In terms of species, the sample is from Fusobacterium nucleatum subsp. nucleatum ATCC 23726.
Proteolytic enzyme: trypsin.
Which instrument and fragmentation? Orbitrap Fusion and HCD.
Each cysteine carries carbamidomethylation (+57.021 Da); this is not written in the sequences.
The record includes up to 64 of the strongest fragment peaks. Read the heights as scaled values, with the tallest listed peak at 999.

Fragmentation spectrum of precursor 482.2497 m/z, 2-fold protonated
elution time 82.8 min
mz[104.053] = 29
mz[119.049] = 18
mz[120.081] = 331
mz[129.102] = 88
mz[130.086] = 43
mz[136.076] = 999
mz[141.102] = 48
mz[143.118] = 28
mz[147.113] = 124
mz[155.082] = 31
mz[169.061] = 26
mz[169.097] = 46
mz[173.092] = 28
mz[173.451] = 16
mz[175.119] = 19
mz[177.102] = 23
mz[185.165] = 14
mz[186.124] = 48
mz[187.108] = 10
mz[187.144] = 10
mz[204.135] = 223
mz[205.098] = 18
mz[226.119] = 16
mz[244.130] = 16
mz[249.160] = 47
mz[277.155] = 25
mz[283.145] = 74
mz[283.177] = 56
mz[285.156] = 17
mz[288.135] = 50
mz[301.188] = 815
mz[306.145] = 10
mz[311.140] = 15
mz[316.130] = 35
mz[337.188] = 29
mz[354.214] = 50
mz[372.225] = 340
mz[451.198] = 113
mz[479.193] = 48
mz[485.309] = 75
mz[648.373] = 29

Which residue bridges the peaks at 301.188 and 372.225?
Observed difference: 71.037. Matching residue: alanine (A). Residue mass: 71.037.

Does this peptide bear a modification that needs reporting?
Reportable modification: yes; cyclisation to pyroglutamate on the N-terminus.

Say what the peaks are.
136.076 → imm(Y)
301.188 → y3
372.225 → y4
120.081 → imm(F)
204.135 → y2
147.113 → y1
451.198 → a4
129.102 → y1-H2O
485.309 → y5
283.145 → int. FY-CO
283.177 → y3-H2O
354.214 → y4-H2O
288.135 → a3
186.124 → y2-H2O
141.102 → int. AP-CO
479.193 → b4
249.160 → int. YL-CO
169.097 → int. AP
130.086 → y1-NH3
316.130 → b3
155.082 → int. PG
648.373 → y6
169.061 → b2
277.155 → int. YL
177.102 → int. GF-CO
205.098 → int. GF
226.119 → int. APG
311.140 → int. FY
187.108 → y2-NH3

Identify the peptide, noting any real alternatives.
[Gln->pyro-Glu]-QGFYLAPGK (high, 99%)

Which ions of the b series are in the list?
b2, b3 and b4.

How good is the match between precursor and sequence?
Taking 482.2504 as the calculated m/z, the error equals -1.4 ppm.